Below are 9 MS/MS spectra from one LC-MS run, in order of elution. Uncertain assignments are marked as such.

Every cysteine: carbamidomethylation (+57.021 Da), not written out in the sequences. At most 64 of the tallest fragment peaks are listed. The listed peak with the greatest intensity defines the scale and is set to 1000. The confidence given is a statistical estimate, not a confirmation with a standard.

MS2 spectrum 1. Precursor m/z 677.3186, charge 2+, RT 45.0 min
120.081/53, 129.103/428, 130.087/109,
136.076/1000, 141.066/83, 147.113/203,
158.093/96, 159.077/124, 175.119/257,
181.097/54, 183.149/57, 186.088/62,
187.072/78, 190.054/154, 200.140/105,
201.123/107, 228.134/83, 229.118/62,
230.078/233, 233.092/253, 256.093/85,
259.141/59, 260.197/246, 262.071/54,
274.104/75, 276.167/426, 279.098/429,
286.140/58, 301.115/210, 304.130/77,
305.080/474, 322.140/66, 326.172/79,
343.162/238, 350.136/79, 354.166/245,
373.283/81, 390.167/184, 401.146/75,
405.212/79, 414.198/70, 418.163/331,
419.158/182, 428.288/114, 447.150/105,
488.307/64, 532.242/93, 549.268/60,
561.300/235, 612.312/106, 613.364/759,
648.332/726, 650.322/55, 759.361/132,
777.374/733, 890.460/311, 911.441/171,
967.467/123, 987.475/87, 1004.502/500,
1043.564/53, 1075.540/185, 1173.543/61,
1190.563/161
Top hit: YN[+0.9840]ANLESGVETR
Match confidence: 0.99
Assigned peaks:
* 175.119 = y1
* 276.167 = y2
* 405.212 = y3
* 561.300 = y5
* 648.332 = y6
* 777.374 = y7
* 890.460 = y8
* 1004.502 = y9
* 1075.540 = y10
* 1190.563 = y11
* 279.098 = b2
* 350.136 = b3
* 158.093 = y1-NH3
* 259.141 = y2-NH3
* 759.361 = y7-H2O
* 987.475 = y9-NH3
* 1173.543 = y11-NH3
* 262.071 = b2-NH3
* 447.150 = b4-NH3
* 322.140 = a3
* 159.077 = int. N[+0.9840]A-CO
* 186.088 = int. AN
* 187.072 = int. N[+0.9840]A
* 200.140 = int. NL-CO
* 201.123 = int. VE-CO
* 228.134 = int. NL
* 229.118 = int. VE
* 256.093 = int. ESG-H2O
* 274.104 = int. ESG
* 286.140 = int. GVE
* 301.115 = int. N[+0.9840]AN
* 414.198 = int. N[+0.9840]ANL
* 136.076 = immonium Y

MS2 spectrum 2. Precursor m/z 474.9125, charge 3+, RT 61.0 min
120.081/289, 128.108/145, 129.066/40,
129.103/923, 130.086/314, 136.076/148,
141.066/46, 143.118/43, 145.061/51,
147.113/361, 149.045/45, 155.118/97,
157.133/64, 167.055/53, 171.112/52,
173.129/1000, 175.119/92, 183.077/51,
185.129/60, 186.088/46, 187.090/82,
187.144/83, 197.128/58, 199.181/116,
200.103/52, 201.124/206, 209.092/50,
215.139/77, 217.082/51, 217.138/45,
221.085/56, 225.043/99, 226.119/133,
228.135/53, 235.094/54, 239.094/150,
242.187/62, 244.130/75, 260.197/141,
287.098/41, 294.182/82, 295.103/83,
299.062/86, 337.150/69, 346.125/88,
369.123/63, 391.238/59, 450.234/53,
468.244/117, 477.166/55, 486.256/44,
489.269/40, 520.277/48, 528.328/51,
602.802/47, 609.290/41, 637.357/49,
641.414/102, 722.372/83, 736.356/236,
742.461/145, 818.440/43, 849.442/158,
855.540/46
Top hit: TVEDKLSEEMLK at M+1
Match confidence: 0.99
Assigned peaks:
* 147.113 = y1
* 260.197 = y2
* 391.238 = y3
* 520.277 = y4
* 736.356 = y6
* 849.442 = y7
* 489.269 = y8^2+
* 201.124 = b2
* 129.103 = y1-H2O
* 130.086 = y1-NH3
* 242.187 = y2-H2O
* 173.129 = a2
* 346.125 = int. SEE
* 477.166 = int. SEEM
* 486.256 = int. EDKL

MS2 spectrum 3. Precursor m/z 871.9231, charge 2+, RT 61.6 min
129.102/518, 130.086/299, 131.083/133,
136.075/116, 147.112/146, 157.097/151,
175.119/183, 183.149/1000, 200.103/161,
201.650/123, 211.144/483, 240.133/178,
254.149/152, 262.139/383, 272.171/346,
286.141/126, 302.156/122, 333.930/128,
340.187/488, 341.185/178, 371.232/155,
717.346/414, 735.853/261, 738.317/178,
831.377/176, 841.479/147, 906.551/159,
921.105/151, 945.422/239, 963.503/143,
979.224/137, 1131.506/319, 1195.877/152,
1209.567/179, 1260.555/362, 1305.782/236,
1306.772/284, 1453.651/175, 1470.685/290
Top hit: ASIPIEWNNPDKDDK at M+1
Match confidence: 0.99
Assigned peaks:
* 147.112 = y1
* 262.139 = y2
* 717.346 = y6
* 831.377 = y7
* 945.422 = y8
* 1131.506 = y9
* 1260.555 = y10
* 1470.685 = y12
* 735.853 = y12^2+
* 129.102 = y1-H2O
* 130.086 = y1-NH3
* 1453.651 = y12-NH3
* 254.149 = b3-H2O
* 131.083 = a2
* 340.187 = int. PIE

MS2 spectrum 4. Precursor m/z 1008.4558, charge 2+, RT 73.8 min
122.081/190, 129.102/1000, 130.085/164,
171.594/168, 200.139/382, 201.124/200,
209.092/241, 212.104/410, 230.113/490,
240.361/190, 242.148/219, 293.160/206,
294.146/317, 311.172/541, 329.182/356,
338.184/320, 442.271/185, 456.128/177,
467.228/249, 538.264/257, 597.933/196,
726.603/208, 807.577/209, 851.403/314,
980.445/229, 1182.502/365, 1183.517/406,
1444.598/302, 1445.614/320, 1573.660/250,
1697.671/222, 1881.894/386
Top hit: QTVIQFDSDEDQAAEYR at M+1
Match confidence: 0.90
Assigned peaks:
* 338.184 = y2
* 467.228 = y3
* 538.264 = y4
* 1573.660 = y13
* 230.113 = b2
* 329.182 = b3
* 442.271 = b4
* 212.104 = b2-H2O
* 311.172 = b3-H2O

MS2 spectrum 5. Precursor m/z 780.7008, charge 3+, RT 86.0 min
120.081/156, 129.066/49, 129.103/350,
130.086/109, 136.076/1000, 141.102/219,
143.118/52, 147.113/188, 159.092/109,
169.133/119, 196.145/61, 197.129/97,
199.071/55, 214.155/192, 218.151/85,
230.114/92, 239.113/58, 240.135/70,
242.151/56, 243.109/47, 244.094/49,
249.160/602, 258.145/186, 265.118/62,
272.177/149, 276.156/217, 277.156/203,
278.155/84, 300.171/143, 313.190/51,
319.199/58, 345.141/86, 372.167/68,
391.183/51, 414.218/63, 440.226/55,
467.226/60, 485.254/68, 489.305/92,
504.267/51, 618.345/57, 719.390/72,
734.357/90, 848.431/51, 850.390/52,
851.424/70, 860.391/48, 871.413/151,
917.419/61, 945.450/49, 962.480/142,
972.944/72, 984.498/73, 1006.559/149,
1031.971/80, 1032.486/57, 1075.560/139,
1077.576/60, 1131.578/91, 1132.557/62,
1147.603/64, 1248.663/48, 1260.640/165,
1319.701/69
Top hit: LYTQDFSSEHFIHTELDEK at M+1
Match confidence: 0.99
Assigned peaks:
* 147.113 = y1
* 276.156 = y2
* 391.183 = y3
* 504.267 = y4
* 734.357 = y6
* 871.413 = y7
* 984.498 = y8
* 1131.578 = y9
* 917.419 = y15^2+
* 1031.971 = y17^2+
* 277.156 = b2
* 129.103 = y1-H2O
* 130.086 = y1-NH3
* 258.145 = y2-H2O
* 972.944 = y16-NH3^2+
* 249.160 = a2
* 230.114 = int. TQ
* 239.113 = int. HT
* 244.094 = int. QD
* 265.118 = int. YT
* 345.141 = int. TQD
* 120.081 = immonium F
* 136.076 = immonium Y

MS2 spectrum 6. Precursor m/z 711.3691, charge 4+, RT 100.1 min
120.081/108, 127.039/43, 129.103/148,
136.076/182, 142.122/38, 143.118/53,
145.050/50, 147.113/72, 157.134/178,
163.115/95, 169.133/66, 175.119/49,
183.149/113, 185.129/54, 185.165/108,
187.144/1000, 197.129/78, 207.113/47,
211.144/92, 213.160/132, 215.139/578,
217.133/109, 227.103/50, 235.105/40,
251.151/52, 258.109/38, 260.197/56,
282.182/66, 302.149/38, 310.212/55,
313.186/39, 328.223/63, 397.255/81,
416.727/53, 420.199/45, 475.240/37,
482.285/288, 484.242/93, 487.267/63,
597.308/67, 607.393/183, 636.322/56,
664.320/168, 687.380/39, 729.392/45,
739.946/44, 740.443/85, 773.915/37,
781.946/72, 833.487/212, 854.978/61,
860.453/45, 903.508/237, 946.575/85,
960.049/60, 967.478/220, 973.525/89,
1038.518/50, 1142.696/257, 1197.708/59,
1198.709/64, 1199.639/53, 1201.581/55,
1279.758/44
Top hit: AIQEAEAYKGPSLIVAYAPCIN[+0.9840]HGLR
Match confidence: 0.90
Assigned peaks:
* 175.119 = y1
* 482.285 = y4
* 597.308 = y5
* 967.478 = y8
* 484.242 = y8^2+
* 1038.518 = y9
* 1201.581 = y10
* 185.129 = b2
* 313.186 = b3
* 157.134 = a2
* 136.076 = immonium Y

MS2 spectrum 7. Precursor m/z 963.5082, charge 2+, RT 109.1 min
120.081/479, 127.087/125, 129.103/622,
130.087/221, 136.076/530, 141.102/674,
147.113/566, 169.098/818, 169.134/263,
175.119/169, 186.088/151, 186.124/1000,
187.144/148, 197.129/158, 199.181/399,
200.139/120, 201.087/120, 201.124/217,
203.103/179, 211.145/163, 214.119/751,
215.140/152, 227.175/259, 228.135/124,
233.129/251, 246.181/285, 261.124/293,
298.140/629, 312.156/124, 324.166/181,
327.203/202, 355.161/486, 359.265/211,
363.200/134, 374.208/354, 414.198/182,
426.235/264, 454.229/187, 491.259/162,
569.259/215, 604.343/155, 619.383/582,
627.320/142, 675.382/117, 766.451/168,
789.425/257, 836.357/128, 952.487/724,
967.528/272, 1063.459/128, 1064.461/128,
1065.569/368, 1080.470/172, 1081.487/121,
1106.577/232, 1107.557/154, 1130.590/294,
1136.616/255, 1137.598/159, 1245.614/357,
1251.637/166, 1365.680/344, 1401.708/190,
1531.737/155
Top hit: LLPAEGVDYSNFPYLVK at M+1
Match confidence: 0.99
Assigned peaks:
* 147.113 = y1
* 246.181 = y2
* 359.265 = y3
* 619.383 = y5
* 766.451 = y6
* 967.528 = y8
* 1130.590 = y9
* 1245.614 = y10
* 1401.708 = y12
* 227.175 = b2
* 129.103 = y1-H2O
* 130.087 = y1-NH3
* 199.181 = a2
* 298.140 = int. PAE
* 355.161 = int. PAEG
* 374.208 = int. PYL
* 454.229 = int. PAEGV
* 569.259 = int. PAEGVD
* 120.081 = immonium F
* 136.076 = immonium Y

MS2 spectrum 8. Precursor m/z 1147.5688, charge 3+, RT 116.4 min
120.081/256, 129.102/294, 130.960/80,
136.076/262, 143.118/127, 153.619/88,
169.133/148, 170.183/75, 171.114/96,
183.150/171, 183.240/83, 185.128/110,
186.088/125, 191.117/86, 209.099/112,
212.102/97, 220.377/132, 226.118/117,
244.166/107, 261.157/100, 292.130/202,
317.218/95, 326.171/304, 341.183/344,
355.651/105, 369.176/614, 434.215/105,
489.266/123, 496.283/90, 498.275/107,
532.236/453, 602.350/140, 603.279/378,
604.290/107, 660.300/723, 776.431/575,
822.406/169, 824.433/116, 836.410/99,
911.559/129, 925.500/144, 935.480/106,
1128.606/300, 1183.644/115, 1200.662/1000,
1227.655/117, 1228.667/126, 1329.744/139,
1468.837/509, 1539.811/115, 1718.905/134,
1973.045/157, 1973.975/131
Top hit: KNALEHLECAWEN[+0.9840]GFTPLTVGCPVIIGDGLK at M+1
Match confidence: 0.55
Assigned peaks:
* 317.218 = y3
* 489.266 = y5
* 602.350 = y6
* 911.559 = y9
* 1128.606 = y11
* 129.102 = y1-H2O
* 226.118 = b2-NH3
* 120.081 = immonium F

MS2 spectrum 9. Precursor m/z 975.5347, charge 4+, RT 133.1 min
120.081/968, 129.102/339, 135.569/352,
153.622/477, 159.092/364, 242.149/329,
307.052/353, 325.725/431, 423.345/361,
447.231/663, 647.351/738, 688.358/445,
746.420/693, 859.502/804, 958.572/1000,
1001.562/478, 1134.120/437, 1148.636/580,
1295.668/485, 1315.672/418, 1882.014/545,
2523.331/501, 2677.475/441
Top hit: KLDEKENIIQTEPM[+15.9949]VAIDTVGAGINEIVIVVTGSGAR at M+3
Match confidence: 0.45
Next best: KLDEKENIIQTEPM[+15.9949]VAIDTVGAGIN[+0.9840]EIVIVVTGSGAR at M+2 (confidence 0.05)
The 1 Da shift has two readings: isotope or deamidation.
Assigned peaks for the leading candidate:
* 447.231 = y5
* 647.351 = y7
* 746.420 = y8
* 859.502 = y9
* 958.572 = y10
* 1295.668 = b11-NH3
* 242.149 = int. AGI

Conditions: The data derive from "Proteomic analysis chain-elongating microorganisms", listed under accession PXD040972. Cell pellets lysed by bead beating in TEAB/NaDOC/B-PER, TCA precipitation, reduction, alkylation, trypsin digestion, HLB SPE; nanoLC C18 (EASY-nLC 1200) with Q Exactive Plus Orbitrap, DDA top 10, label-free quantification. Enzyme used for proteolysis: trypsin. Fragmentation | HCD.